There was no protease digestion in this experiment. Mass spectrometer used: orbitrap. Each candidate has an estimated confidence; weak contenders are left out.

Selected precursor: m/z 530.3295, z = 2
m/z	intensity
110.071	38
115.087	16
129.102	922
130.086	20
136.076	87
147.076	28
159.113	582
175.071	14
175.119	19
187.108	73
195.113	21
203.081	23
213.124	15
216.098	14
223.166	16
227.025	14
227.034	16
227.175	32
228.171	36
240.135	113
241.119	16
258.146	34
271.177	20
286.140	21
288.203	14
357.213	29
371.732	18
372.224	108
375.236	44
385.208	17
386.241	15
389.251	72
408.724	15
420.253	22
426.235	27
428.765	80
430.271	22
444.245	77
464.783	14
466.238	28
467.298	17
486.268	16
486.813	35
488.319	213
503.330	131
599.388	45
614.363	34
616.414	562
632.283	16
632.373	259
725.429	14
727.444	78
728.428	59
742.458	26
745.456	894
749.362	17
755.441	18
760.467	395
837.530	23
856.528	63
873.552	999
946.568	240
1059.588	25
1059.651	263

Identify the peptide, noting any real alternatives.
SVKEKVTRI (prob. 99%)

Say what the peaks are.
y2 at 288.203, y3 at 389.251, y4 at 488.319, y5 at 616.414, y6 at 745.456, y7 at 873.552, y8++ at 486.813, b2 at 187.108, b4 at 444.245, b8++ at 464.783, y2-NH3 at 271.177, y3-NH3 at 372.224, y5-NH3 at 599.388, y6-H2O at 727.444, y6-NH3 at 728.428, y7-NH3 at 856.528, y7-NH3++ at 428.765, b4-H2O at 426.235, a2 at 159.113, precursor at 1059.651, int VK at 228.171, int KE-H2O at 240.135, int KE at 258.146, int VKE at 357.213, int KEK at 386.241

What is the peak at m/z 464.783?
m/z 464.783: b8++, the first 8 residues (SVKEKVTR), charge 2+.

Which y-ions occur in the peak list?
y2, y3, y4, y5, y6, y7 and y8.